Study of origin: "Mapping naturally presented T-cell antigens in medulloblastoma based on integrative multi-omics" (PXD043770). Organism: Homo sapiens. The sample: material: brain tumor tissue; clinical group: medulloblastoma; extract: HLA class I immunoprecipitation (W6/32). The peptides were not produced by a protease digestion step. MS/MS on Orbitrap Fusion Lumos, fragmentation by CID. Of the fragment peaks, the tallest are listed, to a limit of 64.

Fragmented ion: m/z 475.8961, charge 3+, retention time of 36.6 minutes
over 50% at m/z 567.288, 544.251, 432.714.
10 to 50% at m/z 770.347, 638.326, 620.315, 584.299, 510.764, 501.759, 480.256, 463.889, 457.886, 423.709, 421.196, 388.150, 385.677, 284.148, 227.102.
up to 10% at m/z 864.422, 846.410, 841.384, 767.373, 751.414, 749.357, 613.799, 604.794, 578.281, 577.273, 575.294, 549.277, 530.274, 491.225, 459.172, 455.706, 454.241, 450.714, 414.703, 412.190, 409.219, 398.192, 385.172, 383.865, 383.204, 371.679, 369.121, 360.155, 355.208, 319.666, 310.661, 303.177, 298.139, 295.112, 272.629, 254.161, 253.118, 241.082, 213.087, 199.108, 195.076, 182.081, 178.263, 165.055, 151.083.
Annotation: y1 at 182.081, y2 at 253.118, y3 at 409.219, y4 at 480.256, y5 at 567.288, y5^2 at 284.148, y6 at 638.326, y6^2 at 319.666, y7 at 767.373, y8 at 864.422, y8^2 at 432.714, y9^2 at 510.764, y10^2 at 584.299, y5-H2O at 549.277, y6-H2O at 620.315, y6-H2O^2 at 310.661, y7-H2O at 749.357, y8-H2O at 846.410, y8-H2O^2 at 423.709, y9-H2O^2 at 501.759, y10-H2O^2 at 575.294, b2-H2O at 241.082, b3-H2O at 388.150, b4-H2O at 544.251, b4-H2O^2 at 272.629, b6-H2O at 770.347, b6-H2O^2 at 385.677, b7-H2O at 841.384, b7-H2O^2 at 421.196, b10-H2O^2 at 578.281, b11-H2O^2 at 613.799, internal PE-CO at 199.108, internal PE at 227.102, internal RP at 254.161, internal PEA at 298.139, internal RPE at 383.204, internal PEAS at 385.172, internal RPEA at 454.241, internal EFRP at 530.274
Rank 1: EEFRPEASARAY (confidence 0.99)
Formula: C62H92N18O21; Calculated mass: 1424.6684 Da; Share of listed intensity explained: 89%; Backbone bonds with an ion: 10 of 11; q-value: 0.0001; Protein match: Transmembrane and coiled-coil domain protein 3 (TMCC3, Q9ULS5); Residues: 228-239; Species: Homo sapiens; Neutral mass: 1424.666 Da; Residues whose order the peaks leave open: none